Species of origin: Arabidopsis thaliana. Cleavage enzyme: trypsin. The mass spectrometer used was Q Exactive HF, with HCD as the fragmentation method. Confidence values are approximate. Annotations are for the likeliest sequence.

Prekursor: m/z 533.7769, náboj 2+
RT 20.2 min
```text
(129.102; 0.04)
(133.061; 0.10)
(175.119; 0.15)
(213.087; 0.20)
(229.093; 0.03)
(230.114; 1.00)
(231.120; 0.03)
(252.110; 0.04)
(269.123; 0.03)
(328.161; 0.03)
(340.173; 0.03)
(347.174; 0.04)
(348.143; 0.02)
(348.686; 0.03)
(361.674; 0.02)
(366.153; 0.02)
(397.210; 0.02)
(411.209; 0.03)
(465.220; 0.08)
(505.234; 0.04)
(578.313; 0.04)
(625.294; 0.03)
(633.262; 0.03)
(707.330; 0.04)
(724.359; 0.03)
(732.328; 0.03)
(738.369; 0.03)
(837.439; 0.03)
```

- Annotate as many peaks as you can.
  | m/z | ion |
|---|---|
| 133.061 | y_1 +N |
| 230.114 | y_2 +P |
| 625.294 | b_5 |
| 724.359 | b_6 +V |
| 837.439 | b_7 +I |
| 213.087 | y_2-17 |
| 707.330 | b_6-17 |
| 229.093 | int. NN |
| 252.110 | int. HN |
| 328.161 | int. NNV |
| 366.153 | int. HNN |
| 465.220 | int. HNNV |
| 231.120 | y_2 13C |

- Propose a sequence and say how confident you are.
  MKHNNVIPN, probability 0.99

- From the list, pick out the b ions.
  b5, b6 and b7.

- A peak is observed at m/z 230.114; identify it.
  At m/z 230.114: y_2, corresponding to the last 2 residues (PN), charge 1+.

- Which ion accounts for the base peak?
  The peak at m/z 230.114 belongs to y_2, i.e. the last 2 residues (PN), charge 1+.